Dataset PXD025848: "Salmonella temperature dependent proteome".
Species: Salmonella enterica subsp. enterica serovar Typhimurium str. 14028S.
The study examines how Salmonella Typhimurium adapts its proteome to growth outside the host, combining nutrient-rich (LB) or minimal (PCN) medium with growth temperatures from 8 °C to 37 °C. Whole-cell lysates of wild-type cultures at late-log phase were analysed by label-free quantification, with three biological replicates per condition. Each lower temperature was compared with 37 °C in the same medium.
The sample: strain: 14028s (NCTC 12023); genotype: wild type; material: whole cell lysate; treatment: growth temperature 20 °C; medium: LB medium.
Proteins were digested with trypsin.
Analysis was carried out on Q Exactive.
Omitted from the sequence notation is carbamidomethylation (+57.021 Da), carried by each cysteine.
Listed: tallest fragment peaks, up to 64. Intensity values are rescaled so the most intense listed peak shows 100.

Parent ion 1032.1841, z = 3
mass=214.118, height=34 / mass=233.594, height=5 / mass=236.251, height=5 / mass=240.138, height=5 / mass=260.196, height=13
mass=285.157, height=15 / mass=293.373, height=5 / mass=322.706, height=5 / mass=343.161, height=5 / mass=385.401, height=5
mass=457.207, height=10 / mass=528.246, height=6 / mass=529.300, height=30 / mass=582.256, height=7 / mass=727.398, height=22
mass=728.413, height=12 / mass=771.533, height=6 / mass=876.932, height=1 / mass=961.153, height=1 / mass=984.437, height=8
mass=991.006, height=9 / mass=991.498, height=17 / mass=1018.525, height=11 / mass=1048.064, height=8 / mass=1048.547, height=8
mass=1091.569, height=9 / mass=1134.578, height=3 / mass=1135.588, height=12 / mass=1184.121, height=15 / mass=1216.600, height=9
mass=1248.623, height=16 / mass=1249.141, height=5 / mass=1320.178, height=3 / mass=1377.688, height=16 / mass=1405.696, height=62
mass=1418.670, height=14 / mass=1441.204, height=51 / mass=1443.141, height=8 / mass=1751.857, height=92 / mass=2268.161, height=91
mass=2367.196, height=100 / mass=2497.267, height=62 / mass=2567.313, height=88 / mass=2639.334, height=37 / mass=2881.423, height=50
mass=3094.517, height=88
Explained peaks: 214.118 b_2; 260.196 y_2; 285.157 b_3; 343.161 VAGD internal; 457.207 b_5; 528.246 b_6; 529.300 y_5; 582.256 b_7-NH3; 727.398 y_7; 984.437 b_11-NH3; 991.006 y_18 2+; 1018.525 y_9; 1134.578 y_21 2+; 1184.121 y_22 2+; 1248.623 y_23 2+; 1405.696 y_27 2+; 1441.204 y_28 2+; 1751.857 y_16; 2268.161 y_21; 2367.196 y_22; 2567.313 y_24; 2881.423 y_28; 3094.517 prec
Peptide call: NVAGDAAEVSSITKPGAEIHEYQPTPGDIK [0.90]
Mods: none
Monoisotopic mass: 3093.5255 Da
Precursor mass error: +1.6 ppm
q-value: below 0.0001
Neutral mass: 3093.530 Da
Stretches of unproven order: N1-V2, G4-D5, S10-I12, T13-K14, P15-E21, Y22-Q23, P24-T25, P26-D28, I29-K30